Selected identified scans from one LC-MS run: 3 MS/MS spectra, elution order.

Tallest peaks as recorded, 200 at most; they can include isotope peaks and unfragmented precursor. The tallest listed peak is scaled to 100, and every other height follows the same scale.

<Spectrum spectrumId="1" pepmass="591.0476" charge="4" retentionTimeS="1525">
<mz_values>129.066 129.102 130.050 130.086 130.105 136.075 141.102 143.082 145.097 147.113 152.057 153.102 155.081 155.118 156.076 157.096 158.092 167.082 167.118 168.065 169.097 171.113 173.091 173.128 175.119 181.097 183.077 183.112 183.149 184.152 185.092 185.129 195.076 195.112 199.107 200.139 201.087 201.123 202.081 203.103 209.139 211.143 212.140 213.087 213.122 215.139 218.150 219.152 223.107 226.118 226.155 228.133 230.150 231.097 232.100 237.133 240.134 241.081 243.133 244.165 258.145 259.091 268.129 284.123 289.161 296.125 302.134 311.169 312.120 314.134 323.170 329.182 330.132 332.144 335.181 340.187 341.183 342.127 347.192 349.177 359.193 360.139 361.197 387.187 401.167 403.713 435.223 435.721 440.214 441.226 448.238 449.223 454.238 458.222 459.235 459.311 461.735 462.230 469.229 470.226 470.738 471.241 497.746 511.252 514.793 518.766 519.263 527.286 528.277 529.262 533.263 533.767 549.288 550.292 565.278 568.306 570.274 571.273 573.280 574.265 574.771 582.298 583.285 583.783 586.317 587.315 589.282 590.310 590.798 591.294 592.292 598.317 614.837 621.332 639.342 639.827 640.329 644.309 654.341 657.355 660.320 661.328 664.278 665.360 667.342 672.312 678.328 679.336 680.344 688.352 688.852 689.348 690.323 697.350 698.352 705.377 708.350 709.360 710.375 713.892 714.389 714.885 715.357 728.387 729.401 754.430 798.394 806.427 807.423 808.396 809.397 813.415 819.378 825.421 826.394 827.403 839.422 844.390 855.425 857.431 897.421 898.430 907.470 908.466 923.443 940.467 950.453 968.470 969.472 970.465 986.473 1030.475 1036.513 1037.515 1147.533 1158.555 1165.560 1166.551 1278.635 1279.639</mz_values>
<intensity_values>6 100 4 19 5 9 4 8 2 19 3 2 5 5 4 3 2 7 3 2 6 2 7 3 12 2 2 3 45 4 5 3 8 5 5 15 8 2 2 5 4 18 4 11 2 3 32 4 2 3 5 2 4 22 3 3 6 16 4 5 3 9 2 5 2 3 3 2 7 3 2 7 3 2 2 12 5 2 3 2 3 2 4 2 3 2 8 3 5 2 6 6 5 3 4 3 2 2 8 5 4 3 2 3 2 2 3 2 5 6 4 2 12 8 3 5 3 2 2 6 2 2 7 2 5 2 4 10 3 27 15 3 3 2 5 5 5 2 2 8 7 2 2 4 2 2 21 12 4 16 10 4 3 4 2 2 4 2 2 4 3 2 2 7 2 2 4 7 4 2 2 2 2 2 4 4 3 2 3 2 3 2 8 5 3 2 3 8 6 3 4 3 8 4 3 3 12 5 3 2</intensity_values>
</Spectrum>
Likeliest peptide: EEAKKEEAAPIEETKETTEAK (confidence 99%)
Formula: C99H165N25O41; Theoretical neutral mass: 2360.1595 Da; Intensity explained: 52%; Cleavages seen: 17 of 20; Order taken from the database: E7-A9
Peak annotations:
- y1-H2O, 129.102
- y1-NH3, 130.086
- y1-H2O M+1, 130.105
- y1, 147.113
- y2-H2O, 200.139
- y2-NH3, 201.123
- y2, 218.150
- y2 M+1, 219.152
- a2, 231.097
- a2 M+1, 232.100
- int AAP, 240.134
- b2-H2O, 241.081
- b2, 259.091
- a3, 302.134
- b3-H2O, 312.120
- int ETT-H2O, 314.134
- y3-H2O, 329.182
- b3, 330.132
- int ETT, 332.144
- int PIE, 340.187
- int ETK-H2O, 341.183
- int EET-H2O, 342.127
- y3, 347.192
- b6-H2O++, 349.177
- int ETK, 359.193
- int EET, 360.139
- int KEE, 387.187
- int EEAA, 401.167
- y7++, 403.713
- b4-H2O, 440.214
- y4, 448.238
- b8-H2O++, 449.223
- y8++, 454.238
- b4, 458.222
- y12+++, 459.235
- int PIEE, 469.229
- y9++, 518.766
- y9++ M+1, 519.263
- b10-H2O++, 533.263
- b10-H2O++ M+1, 533.767
- y5, 549.288
- y5 M+1, 550.292
- b5-H2O, 568.306
- int PIEET, 570.274
- y10++, 583.285
- y10++ M+1, 583.783
- b5, 586.317
- b5 M+1, 587.315
- y11++, 639.827
- y11++ M+1, 640.329
- y6-H2O, 660.320
- y6-H2O M+1, 661.328
- y6, 678.328
- y6 M+1, 679.336
- y6 M+2, 680.344
- y12++, 688.352
- y12++ M+1, 688.852
- y12++ M+2, 689.348
- b6-H2O, 697.350
- b6-H2O M+1, 698.352
- b6, 715.357
- y7, 806.427
- y7 M+1, 807.423
- b7-H2O, 826.394
- b7-H2O M+1, 827.403
- b8-H2O, 897.421
- b8-H2O M+1, 898.430
- y8, 907.470
- y8 M+1, 908.466
- b9-H2O, 968.470
- b9-H2O M+1, 969.472
- b9, 986.473
- y9, 1036.513
- y9 M+1, 1037.515
- y10-H2O, 1147.533
- y10, 1165.560
- y11, 1278.635
- y11 M+1, 1279.639

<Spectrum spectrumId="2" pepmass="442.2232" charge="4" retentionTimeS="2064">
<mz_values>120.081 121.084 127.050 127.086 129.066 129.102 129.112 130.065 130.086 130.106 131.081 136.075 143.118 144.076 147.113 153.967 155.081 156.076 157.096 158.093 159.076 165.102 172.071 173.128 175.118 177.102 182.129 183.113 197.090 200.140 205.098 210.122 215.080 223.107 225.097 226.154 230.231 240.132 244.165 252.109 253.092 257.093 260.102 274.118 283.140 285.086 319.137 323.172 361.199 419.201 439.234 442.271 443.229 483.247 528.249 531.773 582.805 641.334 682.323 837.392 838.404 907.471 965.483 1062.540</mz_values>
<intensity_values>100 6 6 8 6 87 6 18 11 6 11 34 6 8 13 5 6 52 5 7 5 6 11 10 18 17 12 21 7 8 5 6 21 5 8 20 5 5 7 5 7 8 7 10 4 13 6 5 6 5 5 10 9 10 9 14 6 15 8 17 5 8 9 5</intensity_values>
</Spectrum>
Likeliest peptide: NGFQVGTPKGARGPENH (confidence 90%)
Formula: C75H116N26O24; Theoretical neutral mass: 1764.8656 Da; Intensity explained: 34%; Cleavages seen: 6 of 16; Order taken from the database: N1-G2, Q4-T7, G10-N16
Peak annotations:
- imm. F, 120.081
- imm. F M+1, 121.084
- y2-NH3++, 127.050
- imm. R, 129.112
- a2, 144.076
- y1, 156.076
- b2, 172.071
- y2-H2O, 252.109
- y2-NH3, 253.092
- b3, 319.137
- y8++, 419.201
- y9++, 483.247
- b5-H2O, 528.249
- y10++, 531.773
- y8, 837.392
- y9, 965.483
- y10, 1062.540

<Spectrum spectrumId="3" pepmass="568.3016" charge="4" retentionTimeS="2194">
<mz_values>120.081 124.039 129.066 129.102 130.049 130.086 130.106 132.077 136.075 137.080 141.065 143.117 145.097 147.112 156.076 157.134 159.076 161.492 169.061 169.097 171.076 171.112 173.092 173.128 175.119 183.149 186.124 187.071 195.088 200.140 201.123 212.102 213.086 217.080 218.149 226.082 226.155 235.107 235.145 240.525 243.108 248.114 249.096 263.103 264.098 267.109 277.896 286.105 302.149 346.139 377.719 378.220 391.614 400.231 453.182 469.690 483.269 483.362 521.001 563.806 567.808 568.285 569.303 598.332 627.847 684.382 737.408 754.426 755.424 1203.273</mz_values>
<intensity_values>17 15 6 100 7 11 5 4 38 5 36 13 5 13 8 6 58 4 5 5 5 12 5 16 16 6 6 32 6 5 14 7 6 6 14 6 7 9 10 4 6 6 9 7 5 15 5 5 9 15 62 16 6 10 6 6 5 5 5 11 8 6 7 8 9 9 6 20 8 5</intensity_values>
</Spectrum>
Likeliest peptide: GEGETDSVKLKGTVDPTRPQR (confidence 90%)
Formula: C94H160N30O35; Theoretical neutral mass: 2269.1662 Da; Intensity explained: 32%; Cleavages seen: 7 of 20; Order taken from the database: G1-E2, G3-K9, G12-D15, P16-R18, P19-Q20
Peak annotations:
- a2, 159.076
- b2-H2O, 169.061
- y1, 175.119
- b2, 187.071
- b3-H2O, 226.082
- y6++, 377.719
- y6++ M+1, 378.220
- y3, 400.231
- int TRPQ, 483.269
- y10++, 563.806
- y11++, 627.847
- y12++, 684.382
- y6-NH3, 737.408
- y6, 754.426
- y6 M+1, 755.424

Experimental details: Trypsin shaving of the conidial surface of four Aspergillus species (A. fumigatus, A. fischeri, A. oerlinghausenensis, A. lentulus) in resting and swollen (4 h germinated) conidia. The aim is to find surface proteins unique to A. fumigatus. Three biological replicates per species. Sample details: material: conidial surface peptides (trypsin shaving); medium: potato dextrose agar. The protease here was trypsin. The instrument used was Q Exactive HF.